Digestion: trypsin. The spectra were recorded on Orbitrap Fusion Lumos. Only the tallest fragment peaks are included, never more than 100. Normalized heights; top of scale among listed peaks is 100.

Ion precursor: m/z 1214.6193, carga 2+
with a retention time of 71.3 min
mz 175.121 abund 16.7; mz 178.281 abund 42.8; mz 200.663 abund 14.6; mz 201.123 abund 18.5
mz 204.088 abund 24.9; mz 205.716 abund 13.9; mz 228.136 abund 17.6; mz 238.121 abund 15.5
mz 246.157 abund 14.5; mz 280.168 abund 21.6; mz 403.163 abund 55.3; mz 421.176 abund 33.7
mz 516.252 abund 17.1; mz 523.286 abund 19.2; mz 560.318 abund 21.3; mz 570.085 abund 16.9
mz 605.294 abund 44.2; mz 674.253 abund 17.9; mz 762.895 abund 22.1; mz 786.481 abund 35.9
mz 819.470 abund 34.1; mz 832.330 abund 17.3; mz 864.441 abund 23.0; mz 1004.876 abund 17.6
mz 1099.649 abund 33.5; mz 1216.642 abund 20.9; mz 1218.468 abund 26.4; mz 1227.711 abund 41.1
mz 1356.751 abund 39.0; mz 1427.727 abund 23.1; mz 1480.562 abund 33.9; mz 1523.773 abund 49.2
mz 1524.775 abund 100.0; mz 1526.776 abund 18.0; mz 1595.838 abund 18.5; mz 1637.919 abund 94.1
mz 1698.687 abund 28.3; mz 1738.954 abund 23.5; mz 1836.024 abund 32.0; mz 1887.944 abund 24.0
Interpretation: GYAGEDPTPALEGADVVLISAGVAR
Confidence: 90%
Modifications: none
Formula: C106H170N28O37
Precursor mass error: -1.7 ppm
Bond coverage: 10 of 24
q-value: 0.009
Measured neutral mass: 2427.224 Da
Order taken from the database: G1-D6, P9-L11, G13-A14, D15-V17, S20-V23
Ion assignments: 175.121: y1, 228.136: int(AGV), 246.157: y2, 421.176: int(YAGE), 560.318: y6, 786.481: y8, 819.470: y17 2+, 1099.649: y11, 1227.711: y13, 1356.751: y14, 1637.919: y17, 1738.954: y18, 1836.024: y19